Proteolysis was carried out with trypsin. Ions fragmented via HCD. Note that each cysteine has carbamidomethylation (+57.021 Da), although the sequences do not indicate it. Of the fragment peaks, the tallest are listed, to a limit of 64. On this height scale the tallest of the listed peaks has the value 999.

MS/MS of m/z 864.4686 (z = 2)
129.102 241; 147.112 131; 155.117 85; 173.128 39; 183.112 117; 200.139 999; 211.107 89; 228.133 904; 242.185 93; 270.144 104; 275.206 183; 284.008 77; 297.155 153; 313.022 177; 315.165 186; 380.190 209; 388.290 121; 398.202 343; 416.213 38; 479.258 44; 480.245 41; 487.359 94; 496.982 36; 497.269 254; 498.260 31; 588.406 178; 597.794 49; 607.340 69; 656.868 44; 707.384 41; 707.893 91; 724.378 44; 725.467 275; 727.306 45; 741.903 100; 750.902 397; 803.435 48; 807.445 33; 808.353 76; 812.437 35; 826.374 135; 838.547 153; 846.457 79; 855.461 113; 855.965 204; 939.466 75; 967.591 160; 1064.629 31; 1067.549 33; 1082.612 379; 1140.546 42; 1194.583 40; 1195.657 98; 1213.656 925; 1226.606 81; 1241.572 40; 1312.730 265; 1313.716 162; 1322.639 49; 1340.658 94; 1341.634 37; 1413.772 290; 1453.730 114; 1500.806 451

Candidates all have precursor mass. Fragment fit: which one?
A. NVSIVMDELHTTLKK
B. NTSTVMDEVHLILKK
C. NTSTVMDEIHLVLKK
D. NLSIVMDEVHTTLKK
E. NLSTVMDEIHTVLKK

Selected: E, NLSTVMDEIHTVLKK. The matched b and y ions number 6 for A, 6 for B, 8 for C, 12 for D and 25 for E.

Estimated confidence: 99%
Annotated peaks: 147.112: y1, 275.206: y2, 388.290: y3, 487.359: y4, 588.406: y5, 725.467: y6, 838.547: y7, 967.591: y8, 1082.612: y9, 1213.656: y10, 607.340: y10²⁺, 1312.730: y11, 656.868: y11²⁺, 1413.772: y12, 707.384: y12²⁺, 1500.806: y13, 750.902: y13²⁺, 807.445: y14²⁺, 228.133: b2, 315.165: b3, 416.213: b4, 1140.546: b10, 1241.572: b11, 1340.658: b12, 1453.730: b13, 129.102: y1-H2O, 1195.657: y10-H2O, 741.903: y13-H2O²⁺, 211.107: b2-NH3, 297.155: b3-H2O, 398.202: b4-H2O, 497.269: b5-H2O, 498.260: b5-NH3, 1322.639: b12-H2O, 200.139: a2, 855.461: prec-H2O²⁺, 855.965: prec-NH3²⁺, 242.185: internal-LK, 380.190: internal-EIH